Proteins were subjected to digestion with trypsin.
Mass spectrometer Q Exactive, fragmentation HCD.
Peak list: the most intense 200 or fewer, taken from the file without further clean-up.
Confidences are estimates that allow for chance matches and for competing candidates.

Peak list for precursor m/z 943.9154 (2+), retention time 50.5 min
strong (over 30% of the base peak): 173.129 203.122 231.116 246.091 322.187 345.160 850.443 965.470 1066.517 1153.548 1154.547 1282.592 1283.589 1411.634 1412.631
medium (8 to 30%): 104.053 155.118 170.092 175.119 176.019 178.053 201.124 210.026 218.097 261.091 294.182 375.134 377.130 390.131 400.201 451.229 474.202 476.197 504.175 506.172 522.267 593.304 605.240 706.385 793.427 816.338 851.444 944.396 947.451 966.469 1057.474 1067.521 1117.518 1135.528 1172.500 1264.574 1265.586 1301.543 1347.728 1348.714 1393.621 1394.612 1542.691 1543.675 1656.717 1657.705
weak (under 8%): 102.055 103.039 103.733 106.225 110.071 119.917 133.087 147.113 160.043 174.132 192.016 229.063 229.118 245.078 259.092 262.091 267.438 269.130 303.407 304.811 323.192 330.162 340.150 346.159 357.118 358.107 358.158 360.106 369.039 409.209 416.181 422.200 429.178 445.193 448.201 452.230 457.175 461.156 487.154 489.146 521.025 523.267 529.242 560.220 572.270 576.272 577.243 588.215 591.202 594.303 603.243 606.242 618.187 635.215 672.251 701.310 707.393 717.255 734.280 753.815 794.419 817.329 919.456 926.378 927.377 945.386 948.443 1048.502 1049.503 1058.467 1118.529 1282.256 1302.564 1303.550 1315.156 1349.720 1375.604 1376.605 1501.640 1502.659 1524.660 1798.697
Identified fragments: 147.113 [y1] | 294.182 [y2] | 1066.517 [y10] | 1153.548 [y11] | 1282.592 [y12] | 1411.634 [y13] | 1656.717 [y15] | 231.116 [b2] | 345.160 [b3] | 476.197 [b4] | 605.240 [b5] | 734.280 [b6] | 1048.502 [y10-H2O] | 1135.528 [y11-H2O] | 1264.574 [y12-H2O] | 1393.621 [y13-H2O] | 1524.660 [y14-H2O] | 588.215 [b5-NH3] | 717.255 [b6-NH3] | 203.122 [a2] | 375.134 [int NME] | 377.130 [int MNM] | 390.131 [int MEE] | 504.175 [int NMEE] | 506.172 [int MNME] | 102.055 [imm(E)] | 104.053 [imm(M)] | 606.242 [b5 13C] | 1049.503 [y10-H2O 13C] | 1067.521 [y10 13C] | 1154.547 [y11 13C] | 1265.586 [y12-H2O 13C] | 1283.589 [y12 13C] | 1394.612 [y13-H2O 13C] | 1412.631 [y13 13C]
Best match: VMNMEESNNGSLSAEFK
Estimated probability: 0.99
Molecular formula: C77H123N21O30S2
Calculated mass: 1885.8186 Da
Mass error: -1.3 ppm
Cleavages seen: 8 of 16
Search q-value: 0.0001
From protein: Signal transducer and activator of transcription 3 (STAT3, P40763)
Protein positions: 393-409
Organism: Homo sapiens